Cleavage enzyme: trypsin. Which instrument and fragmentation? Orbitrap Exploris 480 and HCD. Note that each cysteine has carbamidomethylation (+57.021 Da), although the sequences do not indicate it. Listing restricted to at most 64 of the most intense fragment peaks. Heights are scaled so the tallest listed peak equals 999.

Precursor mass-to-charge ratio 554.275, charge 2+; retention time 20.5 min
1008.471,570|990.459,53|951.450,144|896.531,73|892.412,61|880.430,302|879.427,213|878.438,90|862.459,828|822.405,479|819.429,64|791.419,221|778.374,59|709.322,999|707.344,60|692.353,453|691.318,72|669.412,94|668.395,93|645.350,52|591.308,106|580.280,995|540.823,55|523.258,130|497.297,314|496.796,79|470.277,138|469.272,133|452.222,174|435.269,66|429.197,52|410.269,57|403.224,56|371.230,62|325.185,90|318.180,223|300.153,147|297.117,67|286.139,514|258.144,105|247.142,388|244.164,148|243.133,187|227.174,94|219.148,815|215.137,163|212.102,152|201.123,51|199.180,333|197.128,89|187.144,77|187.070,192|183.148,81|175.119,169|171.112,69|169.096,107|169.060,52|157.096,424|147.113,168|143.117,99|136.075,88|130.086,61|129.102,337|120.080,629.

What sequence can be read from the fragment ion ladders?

Converting the precursor at m/z 554.275 (2+) to neutral mass gives 1106.535 Da.

y ions read from the C-terminal end; the starting point is water plus a proton (19.018):
y1 175.119: +156.101 = R
y3 452.222: +277.103 = a gap that could be N + Y
y4 523.258: +71.036 = A
y5 580.280: +57.022 = G
y6 709.322: +129.042 = E
y7 822.405: +113.083 = L/I
y8 951.450: +129.045 = E
y9 1008.471: +57.021 = G
From the last y ion to the intact peptide (MH+): 99.07 = V

Starting from a proton (1.007), the b series reads from the N-terminus:
b? 157.096: +156.089 = a gap that could be R, or G + V
b? 286.139: +129.043 = E

These steps get as far as VGELEGA[277.103 Da]R, leaving the gaps open. Any L could be I.

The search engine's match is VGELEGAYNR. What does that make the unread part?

YN weighs 277.106, for the gap of 277.103.
The whole peptide comes to 1106.536 Da, against 1106.535 measured.

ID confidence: 99%
Explained peaks: 175.119 (y1 +R), 452.222 (y3 +YN), 523.258 (y4 +A), 580.280 (y5 +G), 709.322 (y6 +E), 822.405 (y7 +L), 951.450 (y8 +E), 1008.471 (y9 +G), 157.096 (b2 +VG), 286.139 (b3 +E), 691.318 (y6-18), 990.459 (y9-18), 129.102 (a2), 258.144 (a3), 300.153 (int. GEL), 429.197 (int. GELE), 136.075 (Y immonium)